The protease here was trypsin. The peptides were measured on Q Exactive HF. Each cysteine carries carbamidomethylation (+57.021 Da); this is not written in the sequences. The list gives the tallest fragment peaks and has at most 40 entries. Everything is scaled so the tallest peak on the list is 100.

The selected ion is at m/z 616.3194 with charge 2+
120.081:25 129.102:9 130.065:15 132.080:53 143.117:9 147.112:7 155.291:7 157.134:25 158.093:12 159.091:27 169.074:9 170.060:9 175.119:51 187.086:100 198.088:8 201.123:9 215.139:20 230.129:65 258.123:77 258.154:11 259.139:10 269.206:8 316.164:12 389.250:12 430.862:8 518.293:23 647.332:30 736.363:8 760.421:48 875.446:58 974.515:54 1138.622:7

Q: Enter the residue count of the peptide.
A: The peptide has 10 residues.

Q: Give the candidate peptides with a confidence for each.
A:
  AWVDIEEITR: high

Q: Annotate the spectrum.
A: 158.093 = y(1)-NH3 | 159.091 = imm. W | 175.119 = y(1) | 215.139 = internal IT | 230.129 = a(2) | 258.123 = b(2) | 258.154 = y(2)-H2O | 259.139 = y(2)-NH3 | 389.250 = y(3) | 518.293 = y(4) | 647.332 = y(5) | 760.421 = y(6) | 875.446 = y(7) | 974.515 = y(8)